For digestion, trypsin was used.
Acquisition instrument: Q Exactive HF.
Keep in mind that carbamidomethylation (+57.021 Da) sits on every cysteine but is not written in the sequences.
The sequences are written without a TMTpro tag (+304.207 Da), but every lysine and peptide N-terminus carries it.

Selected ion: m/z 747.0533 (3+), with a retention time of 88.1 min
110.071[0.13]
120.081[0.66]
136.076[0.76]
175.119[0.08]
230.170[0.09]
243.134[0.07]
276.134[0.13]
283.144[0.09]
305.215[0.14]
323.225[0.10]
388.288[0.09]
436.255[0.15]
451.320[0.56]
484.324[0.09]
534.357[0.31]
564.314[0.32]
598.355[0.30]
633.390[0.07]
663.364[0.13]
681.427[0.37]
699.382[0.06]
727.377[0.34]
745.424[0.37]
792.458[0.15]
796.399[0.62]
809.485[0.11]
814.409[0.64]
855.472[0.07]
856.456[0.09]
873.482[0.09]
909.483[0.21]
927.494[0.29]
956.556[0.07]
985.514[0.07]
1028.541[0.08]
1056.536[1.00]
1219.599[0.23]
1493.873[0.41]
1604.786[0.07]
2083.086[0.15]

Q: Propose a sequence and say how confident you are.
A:
- MQYSLEYFQFM(ox)K, 99%

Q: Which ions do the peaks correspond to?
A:
120.081 → immonium F
136.076 → immonium Y
243.134 → internal LE
276.134 → internal FQ
305.215 → whole tag
436.255 → b1
451.320 → y1
534.357 → y2-CH4SO
564.314 → b2
598.355 → y2
681.427 → y3-CH4SO
699.382 → a3
727.377 → b3
745.424 → y3
796.399 → b4-H2O
809.485 → y4-CH4SO
814.409 → b4
855.472 → y4-H2O
856.456 → y4-NH3
873.482 → y4
909.483 → b5-H2O
927.494 → b5
956.556 → y5-CH4SO
1028.541 → a6
1056.536 → b6
1219.599 → b7

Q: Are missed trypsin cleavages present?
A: None.

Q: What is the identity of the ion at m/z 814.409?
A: The ion observed at m/z 814.409 is b4. It represents the first 4 residues (MQYS), charge 1+.

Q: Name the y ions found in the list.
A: y1, y2, y3 and y4.